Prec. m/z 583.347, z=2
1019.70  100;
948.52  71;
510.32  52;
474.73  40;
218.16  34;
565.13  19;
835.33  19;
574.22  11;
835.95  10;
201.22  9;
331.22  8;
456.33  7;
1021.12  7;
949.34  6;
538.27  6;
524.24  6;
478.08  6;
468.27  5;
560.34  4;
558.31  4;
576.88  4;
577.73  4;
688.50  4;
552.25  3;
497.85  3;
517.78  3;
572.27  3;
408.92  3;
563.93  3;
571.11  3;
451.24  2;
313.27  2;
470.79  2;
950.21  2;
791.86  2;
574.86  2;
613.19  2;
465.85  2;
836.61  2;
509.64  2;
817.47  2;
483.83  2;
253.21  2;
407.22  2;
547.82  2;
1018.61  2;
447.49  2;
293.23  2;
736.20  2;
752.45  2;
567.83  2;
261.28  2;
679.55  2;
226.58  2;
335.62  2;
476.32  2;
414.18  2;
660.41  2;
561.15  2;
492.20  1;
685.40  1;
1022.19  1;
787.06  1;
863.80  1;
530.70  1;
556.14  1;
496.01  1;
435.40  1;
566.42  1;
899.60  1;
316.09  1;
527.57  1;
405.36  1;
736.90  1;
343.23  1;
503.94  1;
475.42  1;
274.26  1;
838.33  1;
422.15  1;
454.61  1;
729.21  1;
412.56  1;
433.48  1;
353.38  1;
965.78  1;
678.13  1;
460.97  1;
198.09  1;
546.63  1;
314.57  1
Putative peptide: [+229.1629]-LIMTFIAQ 0.99
Mods: a TMT 6/10/11-plex tag on the N-terminus | Molecular formula: C52[13C]4H93N10[15N]O13S | Explained intensity: 49% | Backbone bonds with an ion: 5 of 7 | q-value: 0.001 | Protein match: Actin binding protein (PAPYR_5280, A0ABQ8UHQ0) | Residues: 517-524 | Taxon: Paratrimastix pyriformis | Measured neutral mass: 1164.679 Da | Cleavage: one end was not made by the enzyme | Order not shown by the fragments: L1-I2, M3-T4
Peaks accounted for: {"y2-NH3": 201.22, "y2": 218.16, "y3-H2O": 313.27, "y3": 331.22, "b2": 456.33, "parent-H2O^2": 574.22, "b4": 688.50, "b5": 835.33, "b6": 948.52, "b6 13C": 949.34, "b7": 1019.70}

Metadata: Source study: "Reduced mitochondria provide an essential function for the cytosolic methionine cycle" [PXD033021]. The sample was obtained from Paratrimastix pyriformis. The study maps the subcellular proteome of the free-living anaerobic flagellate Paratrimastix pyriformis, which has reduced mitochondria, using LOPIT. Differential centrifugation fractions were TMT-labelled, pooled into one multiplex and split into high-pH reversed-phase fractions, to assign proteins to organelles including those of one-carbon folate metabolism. Proteins were digested with trypsin. Tandem mass spectra were obtained on Orbitrap Fusion by means of CID fragmentation. MS2 resolution: low (0.5 m/z tolerance).